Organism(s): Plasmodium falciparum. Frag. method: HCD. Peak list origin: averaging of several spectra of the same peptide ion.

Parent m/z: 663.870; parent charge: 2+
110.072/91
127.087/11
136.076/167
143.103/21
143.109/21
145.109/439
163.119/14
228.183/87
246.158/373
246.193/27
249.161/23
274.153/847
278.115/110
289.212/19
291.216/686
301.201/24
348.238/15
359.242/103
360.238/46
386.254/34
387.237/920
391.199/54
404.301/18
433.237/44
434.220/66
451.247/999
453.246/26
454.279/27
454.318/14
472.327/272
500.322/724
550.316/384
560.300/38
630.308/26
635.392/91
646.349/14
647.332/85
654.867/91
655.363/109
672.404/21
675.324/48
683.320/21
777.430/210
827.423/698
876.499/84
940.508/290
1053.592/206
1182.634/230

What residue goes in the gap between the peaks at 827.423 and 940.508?
It works out to 113.085, which fits leucine or isoleucine (L/I) (residue mass 113.084).

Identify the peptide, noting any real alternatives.
[iTRAQ4plex]-ELLYNVC[Carbamidomethyl]K[iTRAQ4plex]
Match confidence: high, 99%

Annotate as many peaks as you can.
136.076 [imm. Y]; 145.109 [whole tag]; 246.158 [a1]; 274.153 [b1]; 278.115 [int YN]; 291.216 [y1]; 359.242 [a2]; 387.237 [b2]; 391.199 [int LYN]; 433.237 [y2-H2O]; 434.220 [y2-NH3]; 451.247 [y2]; 472.327 [a3]; 500.322 [b3]; 550.316 [y3]; 646.349 [y4-H2O]; 647.332 [y4-NH3]; 654.867 [precursor-H2O^2]; 655.363 [precursor-NH3^2]; 777.430 [b5]; 827.423 [y5]; 876.499 [b6]; 940.508 [y6]; 1053.592 [y7]

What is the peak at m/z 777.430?
You are looking at b5 at m/z 777.430, which corresponds to the first 5 residues (ELLYN), charge 1+.

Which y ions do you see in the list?
y1, y2, y3, y5, y6 and y7.

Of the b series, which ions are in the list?
b1, b2, b3, b5 and b6.